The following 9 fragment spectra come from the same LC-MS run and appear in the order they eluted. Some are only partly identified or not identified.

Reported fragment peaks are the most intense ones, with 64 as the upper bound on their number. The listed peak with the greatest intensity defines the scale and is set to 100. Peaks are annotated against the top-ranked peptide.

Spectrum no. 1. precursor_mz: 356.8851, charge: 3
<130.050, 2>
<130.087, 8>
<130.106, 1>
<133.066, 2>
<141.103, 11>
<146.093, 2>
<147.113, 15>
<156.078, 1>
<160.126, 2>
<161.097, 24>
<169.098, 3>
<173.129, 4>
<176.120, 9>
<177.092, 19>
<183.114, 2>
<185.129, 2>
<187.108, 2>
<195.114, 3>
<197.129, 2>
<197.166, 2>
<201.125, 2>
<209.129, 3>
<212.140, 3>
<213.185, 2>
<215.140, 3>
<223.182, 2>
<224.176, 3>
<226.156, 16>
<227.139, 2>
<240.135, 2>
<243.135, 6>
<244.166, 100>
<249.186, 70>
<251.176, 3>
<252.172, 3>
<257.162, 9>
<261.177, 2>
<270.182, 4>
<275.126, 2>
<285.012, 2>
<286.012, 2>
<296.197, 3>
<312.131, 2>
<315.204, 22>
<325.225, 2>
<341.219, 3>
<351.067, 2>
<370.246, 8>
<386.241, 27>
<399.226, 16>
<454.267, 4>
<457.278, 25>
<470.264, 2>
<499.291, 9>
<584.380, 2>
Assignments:
147.113	y1 +K
244.166	y2 +P
315.204	y3 +A
386.241	y4 +A
457.278	y5 +A
257.162	b2 +(cam)-AK
370.246	b3 +L
499.291	b4 +E
130.087	y1-NH3
226.156	y2-H2O
227.139	y2-NH3
240.135	b2-NH3
141.103	int. AP-CO
169.098	int. AP
185.129	int. LA
215.140	int. LE-CO
243.135	int. LE
Candidate peptides: {"(cam)-AKLELAAAPK": 0.70, "none of these": 0.30}

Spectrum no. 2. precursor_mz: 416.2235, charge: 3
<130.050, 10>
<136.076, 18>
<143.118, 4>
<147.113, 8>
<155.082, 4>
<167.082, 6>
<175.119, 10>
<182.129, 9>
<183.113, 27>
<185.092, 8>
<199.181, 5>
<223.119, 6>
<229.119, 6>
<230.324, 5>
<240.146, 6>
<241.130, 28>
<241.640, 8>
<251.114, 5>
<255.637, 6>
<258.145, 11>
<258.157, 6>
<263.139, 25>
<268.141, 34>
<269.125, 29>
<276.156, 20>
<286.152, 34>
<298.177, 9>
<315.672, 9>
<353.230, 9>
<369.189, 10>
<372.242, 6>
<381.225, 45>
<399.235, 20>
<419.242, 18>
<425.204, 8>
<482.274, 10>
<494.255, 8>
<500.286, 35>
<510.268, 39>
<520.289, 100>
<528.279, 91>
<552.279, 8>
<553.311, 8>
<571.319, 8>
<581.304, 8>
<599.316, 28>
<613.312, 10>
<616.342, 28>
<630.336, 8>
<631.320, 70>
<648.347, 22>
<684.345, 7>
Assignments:
263.139	y2 +PF
419.242	y3 +R
520.289	y4 +T
648.347	y5 +Q
286.152	b2 +ER
399.235	b3 +L
528.279	b4 +E
599.316	b5 +A
630.336	y5-H2O
631.320	y5-NH3
315.672	y5-H2O++
268.141	b2-H2O
269.125	b2-NH3
381.225	b3-H2O
510.268	b4-H2O
255.637	b4-H2O++
581.304	b5-H2O
258.157	a2
500.286	a4
571.319	a5
Candidate peptides: {"ERLEAQTRPF": 0.99}
Modifications: none; Precursor error: +1.7 ppm; Cleavage: one end was not made by the enzyme

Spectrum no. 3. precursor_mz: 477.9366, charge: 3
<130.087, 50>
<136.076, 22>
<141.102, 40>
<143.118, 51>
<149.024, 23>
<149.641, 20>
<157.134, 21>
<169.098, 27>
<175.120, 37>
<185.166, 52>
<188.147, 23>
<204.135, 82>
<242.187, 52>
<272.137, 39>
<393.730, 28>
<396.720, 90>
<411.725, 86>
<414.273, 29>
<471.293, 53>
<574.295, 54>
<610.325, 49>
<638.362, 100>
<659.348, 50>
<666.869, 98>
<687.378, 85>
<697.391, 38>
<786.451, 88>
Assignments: none
Candidate peptides: unassigned

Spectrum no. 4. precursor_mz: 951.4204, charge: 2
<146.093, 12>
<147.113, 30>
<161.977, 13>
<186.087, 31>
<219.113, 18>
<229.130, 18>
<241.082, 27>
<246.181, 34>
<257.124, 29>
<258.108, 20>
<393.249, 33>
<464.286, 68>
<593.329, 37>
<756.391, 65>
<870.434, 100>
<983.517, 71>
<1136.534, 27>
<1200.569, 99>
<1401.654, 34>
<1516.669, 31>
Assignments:
147.113	y1 +K
246.181	y2 +V
393.249	y3 +F
464.286	y4 +A
593.329	y5 +E
756.391	y6 +Y
870.434	y7 +N
983.517	y8 +I
1200.569	y10 +GC(cam)
1401.654	y12 +SN
1516.669	y13 +D
257.124	b3 +AGQ
229.130	a3
186.087	int. GQ
219.113	int. AF
258.108	int. QE
Candidate peptides: {"AGQEDSNGC(cam)INYEAFVK": 0.99}
Modifications: carbamidomethylation on C9; Precursor error: +0.1 ppm; Cleavage: one end was not made by the enzyme

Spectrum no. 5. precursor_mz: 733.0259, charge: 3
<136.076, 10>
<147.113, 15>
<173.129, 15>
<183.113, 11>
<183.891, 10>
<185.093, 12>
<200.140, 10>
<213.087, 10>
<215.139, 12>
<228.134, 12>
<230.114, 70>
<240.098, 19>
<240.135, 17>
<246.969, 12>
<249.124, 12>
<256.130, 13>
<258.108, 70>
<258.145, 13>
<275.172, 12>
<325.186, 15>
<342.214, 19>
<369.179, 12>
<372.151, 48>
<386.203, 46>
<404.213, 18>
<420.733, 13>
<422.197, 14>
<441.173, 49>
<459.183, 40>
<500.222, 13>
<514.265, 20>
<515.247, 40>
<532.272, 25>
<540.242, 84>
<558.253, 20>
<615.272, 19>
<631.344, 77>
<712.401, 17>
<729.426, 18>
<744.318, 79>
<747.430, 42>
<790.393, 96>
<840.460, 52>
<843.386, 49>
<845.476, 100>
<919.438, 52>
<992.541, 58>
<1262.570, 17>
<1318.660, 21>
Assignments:
147.113	y1 +K
275.172	y2 +Q
404.213	y3 +E
532.272	y4 +Q
631.344	y5 +V
845.476	y7 +LT
992.541	y8 +F
258.108	b2 +(cam)-AE
372.151	b3 +N
459.183	b4 +S
558.253	b5 +V
615.272	b6 +G
744.318	b7 +E
843.386	b8 +V
258.145	y2-NH3
386.203	y3-H2O
514.265	y4-H2O
515.247	y4-NH3
240.098	b2-H2O
441.173	b4-H2O
540.242	b5-H2O
230.114	a2
200.140	int. VQ-CO
215.139	int. LT
228.134	int. VQ
249.124	int. TF
Candidate peptides: {"(cam)-AENSVGEVSSSTFLTVQEQK": 0.75, "none of these": 0.25}

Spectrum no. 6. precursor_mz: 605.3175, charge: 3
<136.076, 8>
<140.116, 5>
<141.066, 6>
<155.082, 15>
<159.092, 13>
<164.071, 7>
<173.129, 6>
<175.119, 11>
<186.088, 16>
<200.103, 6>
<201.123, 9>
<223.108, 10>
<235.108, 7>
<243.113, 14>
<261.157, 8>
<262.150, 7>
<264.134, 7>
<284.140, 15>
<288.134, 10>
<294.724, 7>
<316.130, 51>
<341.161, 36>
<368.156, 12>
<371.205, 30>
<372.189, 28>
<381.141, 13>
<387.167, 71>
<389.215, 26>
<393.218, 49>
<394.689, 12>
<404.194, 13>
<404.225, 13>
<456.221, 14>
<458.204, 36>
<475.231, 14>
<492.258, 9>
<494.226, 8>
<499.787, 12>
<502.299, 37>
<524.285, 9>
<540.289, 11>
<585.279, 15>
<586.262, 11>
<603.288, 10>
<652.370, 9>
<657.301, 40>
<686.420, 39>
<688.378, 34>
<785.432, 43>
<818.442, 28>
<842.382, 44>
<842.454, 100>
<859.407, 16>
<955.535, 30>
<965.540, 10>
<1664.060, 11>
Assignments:
261.157	y2 +NK
389.215	y3 +Q
502.299	y4 +I
688.378	y5 +W
785.432	y6 +P
393.218	y6++
842.454	y7 +G
955.535	y8 +I
186.088	b1 +(cam)-Q
404.194	b3 +FA
475.231	b4 +A
603.288	b5 +Q
859.407	b8 +ANA
371.205	y3-H2O
372.189	y3-NH3
316.130	b2-NH3
387.167	b3-NH3
458.204	b4-NH3
585.279	b5-H2O
586.262	b5-NH3
657.301	b6-NH3
842.382	b8-NH3
155.082	int. GP
200.103	int. AQ
284.140	int. PW
341.161	int. GPW
159.092	immonium W
Candidate peptides: {"(cam)-QFAAQANAIGPWIQNK": 0.55, "none of these": 0.45}

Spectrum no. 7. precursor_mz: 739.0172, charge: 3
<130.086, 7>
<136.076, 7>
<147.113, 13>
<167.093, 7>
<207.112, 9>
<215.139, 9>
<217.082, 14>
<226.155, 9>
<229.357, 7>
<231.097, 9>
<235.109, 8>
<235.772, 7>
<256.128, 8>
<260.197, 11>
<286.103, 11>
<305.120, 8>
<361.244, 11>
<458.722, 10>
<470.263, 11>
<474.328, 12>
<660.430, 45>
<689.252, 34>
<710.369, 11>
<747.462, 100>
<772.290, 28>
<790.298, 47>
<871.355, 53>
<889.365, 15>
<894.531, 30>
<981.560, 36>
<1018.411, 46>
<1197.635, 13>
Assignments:
147.113	y1 +K
260.197	y2 +I
361.244	y3 +T
474.328	y4 +L
660.430	y6 +SV
747.462	y7 +S
894.531	y8 +F
981.560	y9 +S
1197.635	y11 +TD
217.082	b2 +TD
689.252	b5 +DH(cam)Y
790.298	b6 +T
889.365	b7 +V
1018.411	b8 +E
871.355	b15++
130.086	y1-NH3
772.290	b6-H2O
207.112	int. SF-CO
215.139	int. LT
231.097	int. ET
235.109	int. SF
136.076	immonium Y
Candidate peptides: {"TDDH(cam)YTVETDSFSSVLTIK": 0.55, "(cam)-TDDHYTVETDSFSSVLTIK": 0.10, "TDD(cam)HYTVETDSFSSVLTIK": 0.10, "none of these": 0.25}
Localization is not certain.

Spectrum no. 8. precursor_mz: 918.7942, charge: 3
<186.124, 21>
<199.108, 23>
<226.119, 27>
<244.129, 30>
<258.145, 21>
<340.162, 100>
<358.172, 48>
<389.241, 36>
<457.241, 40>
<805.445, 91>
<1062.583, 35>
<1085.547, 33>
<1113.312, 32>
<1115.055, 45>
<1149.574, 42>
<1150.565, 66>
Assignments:
389.241	y3 +IEK
805.445	y7
1062.583	y9 +KE
1085.547	y19++
1149.574	y21++ +AG
244.129	b2 +(cam)-VS
358.172	b3 +N
457.241	b4 +V
258.145	y2-H2O
226.119	b2-H2O
340.162	b3-H2O
Candidate peptides: {"(cam)-VSNVAGSVEC(cam)SADLFVKEPATFIEK": 0.40, "none of these": 0.60}

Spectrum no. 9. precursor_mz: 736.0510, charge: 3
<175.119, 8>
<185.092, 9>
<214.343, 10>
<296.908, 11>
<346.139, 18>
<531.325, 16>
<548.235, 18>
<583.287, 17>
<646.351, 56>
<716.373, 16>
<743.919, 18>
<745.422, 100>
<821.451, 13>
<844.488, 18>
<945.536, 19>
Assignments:
175.119	y1 +R
531.325	y4 +VTK(fo)
646.351	y5 +D
745.422	y6 +V
844.488	y7 +V
945.536	y8 +T
743.919	y13++
346.139	b3-H2O
548.235	b5-H2O
583.287	int. PGPPYA
Candidate peptides: {"DTFTTPGPPYALTVVDVTK(fo)R": 0.40, "none of these": 0.60}

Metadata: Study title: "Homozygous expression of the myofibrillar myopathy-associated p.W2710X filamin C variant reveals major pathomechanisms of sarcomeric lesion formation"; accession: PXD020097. The sample was prepared from Mus musculus. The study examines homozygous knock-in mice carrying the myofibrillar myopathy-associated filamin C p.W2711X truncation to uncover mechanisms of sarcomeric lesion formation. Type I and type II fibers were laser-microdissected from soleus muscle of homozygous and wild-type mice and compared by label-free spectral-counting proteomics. Sample conditions: material: soleus muscle fiber sarcoplasm, laser-microdissected; extract: tryptic digest. The proteins were cleaved with trypsin. The peptides were measured on Q Exactive.